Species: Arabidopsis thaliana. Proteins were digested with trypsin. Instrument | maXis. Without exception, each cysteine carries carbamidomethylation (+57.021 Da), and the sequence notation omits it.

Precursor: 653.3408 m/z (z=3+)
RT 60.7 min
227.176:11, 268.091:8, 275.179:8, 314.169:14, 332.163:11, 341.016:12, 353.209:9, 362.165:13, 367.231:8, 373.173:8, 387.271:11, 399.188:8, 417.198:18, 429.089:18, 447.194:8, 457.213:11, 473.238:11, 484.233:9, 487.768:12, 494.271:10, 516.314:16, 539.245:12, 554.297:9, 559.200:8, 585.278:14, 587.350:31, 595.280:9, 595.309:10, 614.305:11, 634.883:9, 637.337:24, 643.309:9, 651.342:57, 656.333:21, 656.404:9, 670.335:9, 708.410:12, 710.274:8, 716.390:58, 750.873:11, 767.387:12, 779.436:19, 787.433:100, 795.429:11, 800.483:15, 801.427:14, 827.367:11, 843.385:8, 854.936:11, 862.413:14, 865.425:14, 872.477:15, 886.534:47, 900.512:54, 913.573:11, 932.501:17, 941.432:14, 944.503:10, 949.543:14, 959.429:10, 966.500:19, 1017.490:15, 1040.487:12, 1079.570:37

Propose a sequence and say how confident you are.
#1 IIGGDDVDSSVLAEAELVR, probability 99%

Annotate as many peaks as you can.
mz,ion
227.176,b2
314.169,int. LAE
387.271,y3
516.314,y4
587.350,y5
670.335,b7
716.390,y6
787.433,y7
900.512,y8
959.429,b10
1040.487,b11-H2O

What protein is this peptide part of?
Elongation factor-like 1 (At3g22980, A0A654F9U8), residues 367 to 385 (other genes whose proteins hold it: 4).

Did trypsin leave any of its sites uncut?
There are none.